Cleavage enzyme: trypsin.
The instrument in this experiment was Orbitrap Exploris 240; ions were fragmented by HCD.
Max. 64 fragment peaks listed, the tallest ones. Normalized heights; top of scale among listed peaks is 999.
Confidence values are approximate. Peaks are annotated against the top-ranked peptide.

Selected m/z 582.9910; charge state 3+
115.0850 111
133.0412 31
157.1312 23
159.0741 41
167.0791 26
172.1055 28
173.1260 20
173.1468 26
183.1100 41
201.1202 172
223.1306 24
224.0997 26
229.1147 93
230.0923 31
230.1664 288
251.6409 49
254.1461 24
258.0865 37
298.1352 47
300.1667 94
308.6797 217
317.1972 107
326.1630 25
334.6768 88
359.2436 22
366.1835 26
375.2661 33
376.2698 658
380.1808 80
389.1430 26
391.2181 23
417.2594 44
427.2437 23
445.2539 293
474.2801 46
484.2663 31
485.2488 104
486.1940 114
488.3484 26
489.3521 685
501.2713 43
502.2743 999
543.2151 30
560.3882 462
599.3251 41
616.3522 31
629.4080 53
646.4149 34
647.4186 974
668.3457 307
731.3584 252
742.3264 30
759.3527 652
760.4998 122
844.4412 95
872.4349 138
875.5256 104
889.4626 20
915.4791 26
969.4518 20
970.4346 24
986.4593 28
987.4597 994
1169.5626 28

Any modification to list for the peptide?
Yes, the peptide is modified: a TMT 6/10/11-plex tag on the N-terminus, carbamidomethylation on C5 and a TMT 6/10/11-plex tag on K12.

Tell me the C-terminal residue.
K, that is, lysine.

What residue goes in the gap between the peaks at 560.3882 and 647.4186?
The step is 87.0304; serine (S) has residue mass 87.0320 and matches it.

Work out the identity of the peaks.
- 376.2698: y1
- 489.3521: y2
- 560.3882: y3
- 647.4186: y4
- 760.4998: y5
- 875.5256: y6
- 317.1972: b1
- 445.2539: b2
- 502.2743: b3
- 599.3251: b4
- 759.3527: b5
- 872.4349: b6
- 987.4597: b7
- 359.2436: y1-NH3
- 629.4080: y4-H2O
- 427.2437: b2-H2O
- 484.2663: b3-H2O
- 485.2488: b3-NH3
- 742.3264: b5-NH3
- 969.4518: b7-H2O
- 970.4346: b7-NH3
- 1169.5626: b9-H2O
- 417.2594: a2
- 474.2801: a3
- 731.3584: a5
- 844.4412: a6
- 159.0741: SA internal
- 173.1260: IS-CO internal
- 183.1100: IS-H2O internal
- 201.1202: IS internal
- 229.1147: LD internal
- 230.0923: PC[Carbamidomethyl]-CO internal
- 258.0865: PC[Carbamidomethyl] internal
- 389.1430: C[Carbamidomethyl]LD internal
- 486.1940: PC[Carbamidomethyl]LD internal
- 133.0412: immonium C(cam)
- 230.1664: cleaved tag

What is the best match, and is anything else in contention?
[TMT6plex]-SQGPC[Carbamidomethyl]LDISALK[TMT6plex] (0.99)

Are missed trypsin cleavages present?
No, none.